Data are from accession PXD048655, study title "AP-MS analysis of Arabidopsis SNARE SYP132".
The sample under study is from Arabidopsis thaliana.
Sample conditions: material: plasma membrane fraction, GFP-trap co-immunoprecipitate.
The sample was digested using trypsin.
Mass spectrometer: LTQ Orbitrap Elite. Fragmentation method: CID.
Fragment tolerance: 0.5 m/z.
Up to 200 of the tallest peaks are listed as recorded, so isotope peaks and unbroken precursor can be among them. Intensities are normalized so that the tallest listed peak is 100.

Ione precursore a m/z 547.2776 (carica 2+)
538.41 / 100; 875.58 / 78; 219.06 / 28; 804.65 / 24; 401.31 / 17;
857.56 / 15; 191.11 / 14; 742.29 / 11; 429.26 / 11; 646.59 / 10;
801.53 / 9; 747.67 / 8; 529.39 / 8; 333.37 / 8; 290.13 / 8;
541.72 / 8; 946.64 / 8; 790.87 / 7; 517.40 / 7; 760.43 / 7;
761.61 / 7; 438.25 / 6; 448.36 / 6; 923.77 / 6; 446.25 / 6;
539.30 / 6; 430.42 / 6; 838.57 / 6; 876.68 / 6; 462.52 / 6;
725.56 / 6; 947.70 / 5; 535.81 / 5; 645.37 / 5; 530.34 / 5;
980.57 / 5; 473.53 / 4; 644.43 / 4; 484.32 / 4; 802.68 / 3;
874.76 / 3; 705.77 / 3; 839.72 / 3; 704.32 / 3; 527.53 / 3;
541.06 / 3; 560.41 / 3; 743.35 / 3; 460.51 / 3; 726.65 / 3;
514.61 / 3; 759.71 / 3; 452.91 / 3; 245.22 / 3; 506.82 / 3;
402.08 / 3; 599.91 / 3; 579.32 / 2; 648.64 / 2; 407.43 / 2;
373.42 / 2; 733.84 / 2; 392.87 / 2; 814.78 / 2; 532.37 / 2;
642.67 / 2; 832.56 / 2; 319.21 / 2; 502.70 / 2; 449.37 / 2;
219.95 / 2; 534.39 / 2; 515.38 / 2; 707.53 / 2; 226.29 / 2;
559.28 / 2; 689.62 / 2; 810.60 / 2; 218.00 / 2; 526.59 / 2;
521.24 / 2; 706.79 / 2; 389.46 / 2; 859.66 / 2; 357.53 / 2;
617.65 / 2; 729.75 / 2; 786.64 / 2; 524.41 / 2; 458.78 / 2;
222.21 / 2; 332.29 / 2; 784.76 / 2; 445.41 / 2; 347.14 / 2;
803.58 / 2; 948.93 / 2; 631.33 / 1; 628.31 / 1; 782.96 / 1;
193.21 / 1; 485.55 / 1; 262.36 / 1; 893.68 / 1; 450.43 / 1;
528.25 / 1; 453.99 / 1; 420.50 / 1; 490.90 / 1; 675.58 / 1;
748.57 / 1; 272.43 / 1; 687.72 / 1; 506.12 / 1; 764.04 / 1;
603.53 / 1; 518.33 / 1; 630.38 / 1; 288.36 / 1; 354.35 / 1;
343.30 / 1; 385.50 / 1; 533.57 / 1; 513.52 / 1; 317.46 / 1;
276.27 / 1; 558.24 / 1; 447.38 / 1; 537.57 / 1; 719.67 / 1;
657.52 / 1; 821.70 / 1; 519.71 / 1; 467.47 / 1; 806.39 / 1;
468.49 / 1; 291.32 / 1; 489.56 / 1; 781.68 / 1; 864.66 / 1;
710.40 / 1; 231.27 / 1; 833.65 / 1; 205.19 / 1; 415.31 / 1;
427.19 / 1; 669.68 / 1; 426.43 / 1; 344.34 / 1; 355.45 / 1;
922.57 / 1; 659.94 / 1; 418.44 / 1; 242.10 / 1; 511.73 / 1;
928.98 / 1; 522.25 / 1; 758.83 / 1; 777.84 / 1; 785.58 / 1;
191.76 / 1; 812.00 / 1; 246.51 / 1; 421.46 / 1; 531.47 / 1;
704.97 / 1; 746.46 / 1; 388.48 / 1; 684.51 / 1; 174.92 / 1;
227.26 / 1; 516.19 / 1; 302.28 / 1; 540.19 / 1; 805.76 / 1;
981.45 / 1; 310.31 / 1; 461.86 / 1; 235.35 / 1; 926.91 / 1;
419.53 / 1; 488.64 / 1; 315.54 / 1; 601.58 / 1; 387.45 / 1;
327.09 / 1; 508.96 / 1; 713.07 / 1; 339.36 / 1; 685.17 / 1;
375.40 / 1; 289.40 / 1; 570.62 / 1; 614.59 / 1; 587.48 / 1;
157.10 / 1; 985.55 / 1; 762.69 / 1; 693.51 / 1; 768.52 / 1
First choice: FAAGTEAIAN[+0.9840]K
Probability: 99%
Mods: deamidation on N10; Monoisotopic mass: 1092.5451 Da; Precursor error: -4.1 ppm; Bond coverage: 9 of 10; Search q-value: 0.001; From protein: Phosphoglycerate kinase 1, chloroplastic (PGK1, Q9LD57); Precursor neutral mass: 1092.541 Da; Order taken from the database: N10-K11
Labelled peaks:
333.37 y3
446.25 y4
517.40 y5
646.59 y6
747.67 y7
804.65 y8
875.58 y9
946.64 y10
219.06 b2
448.36 b5
761.61 b8
832.56 b9
245.22 y2-NH3
857.56 y9-H2O
191.11 a2
429.26 y4-NH3 or y9-H2O 2+
538.41 prec-H2O 2+
447.38 y4 M+1
449.37 b5 M+1
518.33 y5 M+1
748.57 y7 M+1
762.69 b8 M+1
805.76 y8 M+1
833.65 b9 M+1
876.68 y9 M+1